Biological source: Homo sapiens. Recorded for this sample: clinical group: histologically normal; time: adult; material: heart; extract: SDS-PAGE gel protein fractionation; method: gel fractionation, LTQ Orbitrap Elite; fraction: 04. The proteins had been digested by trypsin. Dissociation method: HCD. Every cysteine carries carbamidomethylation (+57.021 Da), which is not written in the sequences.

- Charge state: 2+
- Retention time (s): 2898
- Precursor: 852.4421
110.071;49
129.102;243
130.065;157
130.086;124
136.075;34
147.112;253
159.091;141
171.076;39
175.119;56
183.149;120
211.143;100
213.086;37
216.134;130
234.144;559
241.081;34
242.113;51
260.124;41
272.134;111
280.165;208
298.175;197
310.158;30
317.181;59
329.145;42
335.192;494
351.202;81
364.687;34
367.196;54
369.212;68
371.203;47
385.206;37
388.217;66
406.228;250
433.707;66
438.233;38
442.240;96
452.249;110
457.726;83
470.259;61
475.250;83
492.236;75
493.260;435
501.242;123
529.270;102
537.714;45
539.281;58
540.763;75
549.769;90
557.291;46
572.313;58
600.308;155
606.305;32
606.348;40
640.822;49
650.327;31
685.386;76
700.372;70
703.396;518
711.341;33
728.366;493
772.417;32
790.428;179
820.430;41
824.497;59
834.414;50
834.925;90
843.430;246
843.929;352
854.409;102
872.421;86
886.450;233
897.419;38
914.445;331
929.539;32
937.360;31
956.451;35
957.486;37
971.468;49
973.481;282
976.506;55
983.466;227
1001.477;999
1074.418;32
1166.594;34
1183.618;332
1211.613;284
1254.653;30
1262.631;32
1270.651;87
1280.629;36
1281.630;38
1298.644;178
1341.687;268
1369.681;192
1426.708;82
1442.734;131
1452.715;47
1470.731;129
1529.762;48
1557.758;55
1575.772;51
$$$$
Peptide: RDVASAQWSPLSATSK - high, 99%
Formula: C73H118N22O25 | Mass error: +3.4 ppm | Backbone bonds with an ion: 14 of 15 | Order not shown by the fragments: R1-D2
Matched peaks: b9 (1001.477), y2 (234.144), y7 (703.396), y3 (335.192), b7 (728.366), y5 (493.260), precursor-NH3++ (843.929), a11 (1183.618), b8 (914.445), b11 (1211.613), a9 (973.481), a13 (1341.687), y1 (147.112), y4 (406.228), precursor-H2O++ (843.430), y1-H2O (129.102), a8 (886.450), b9-H2O (983.466), internal SPL-H2O (280.165), internal SPL (298.175), b13 (1369.681), y8 (790.428), b12 (1298.644), b6 (600.308), Imm-W (159.091), a14 (1442.734), y2-H2O (216.134), b14 (1470.731), y1-NH3 (130.086), b9++ (501.242), internal PL-CO (183.149), b2 (272.134), b5 (529.270), internal PL (211.143), b4 (442.240), b10++ (549.769), a12 (1270.651), y5-H2O (475.250), b8++ (457.726), y7-H2O (685.386), b10-H2O++ (540.763), b9-H2O++ (492.236), a7 (700.372), internal PLSA (369.212), y4-H2O (388.217), internal PLSAT (470.259), y3-H2O (317.181), a6 (572.313), b15 (1557.758), y9 (976.506), internal SAT-H2O (242.113), b12-H2O++ (640.822), y15-H2O (1529.762), b14-H2O (1452.715), b3 (371.203), internal PLSATS (557.291), internal SAT (260.124), y6 (606.348), b12-NH3 (1281.630), b8-NH3 (897.419), internal SPLS (385.206), b12-H2O (1280.629), b7-NH3 (711.341), y8-H2O (772.417), y12 (1262.631), b11++ (606.305)